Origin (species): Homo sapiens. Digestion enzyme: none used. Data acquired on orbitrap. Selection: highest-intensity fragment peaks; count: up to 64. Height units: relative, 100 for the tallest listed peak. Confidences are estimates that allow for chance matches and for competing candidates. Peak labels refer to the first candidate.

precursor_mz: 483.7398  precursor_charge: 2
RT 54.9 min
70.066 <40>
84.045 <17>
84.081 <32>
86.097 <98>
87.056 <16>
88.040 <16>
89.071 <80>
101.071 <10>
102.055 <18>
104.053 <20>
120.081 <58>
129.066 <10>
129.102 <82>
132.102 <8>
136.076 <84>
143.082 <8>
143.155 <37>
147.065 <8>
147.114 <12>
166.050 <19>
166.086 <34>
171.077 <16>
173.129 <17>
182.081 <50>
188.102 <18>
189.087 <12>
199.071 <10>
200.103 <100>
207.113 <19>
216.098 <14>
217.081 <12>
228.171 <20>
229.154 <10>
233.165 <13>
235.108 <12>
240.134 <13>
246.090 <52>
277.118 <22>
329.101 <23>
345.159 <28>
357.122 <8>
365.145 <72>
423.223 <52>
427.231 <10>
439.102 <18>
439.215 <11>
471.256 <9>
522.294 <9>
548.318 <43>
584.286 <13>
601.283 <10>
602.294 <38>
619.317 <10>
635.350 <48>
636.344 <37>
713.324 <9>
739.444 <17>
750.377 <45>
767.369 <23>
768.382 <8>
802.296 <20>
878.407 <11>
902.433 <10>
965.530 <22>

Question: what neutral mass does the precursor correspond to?
The expression (m/z − 1.00728) × 2 evaluates to 965.465 Da.

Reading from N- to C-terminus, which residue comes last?
Phenylalanine, symbol F.

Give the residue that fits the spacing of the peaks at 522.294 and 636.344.
They sit 114.050 apart, and that matches asparagine (N) (residue mass 114.043).

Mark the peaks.
y1 +F 166.086, y3 +KE 423.223, y4 +V 522.294, y5 +N 636.344, y6 +M 767.369, b2 +AQ 200.103, y2-18 277.118, y5-17 619.317, y7-17 878.407, y7-18^2 439.215, internal MNV 345.159, internal NVKE 471.256, E-18 immonium 84.045, K-17 immonium 84.081, N immonium 87.056, Q immonium 101.071, E immonium 102.055, M immonium 104.053, F immonium 120.081

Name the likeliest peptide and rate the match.
1) AQMNVKEF [0.99]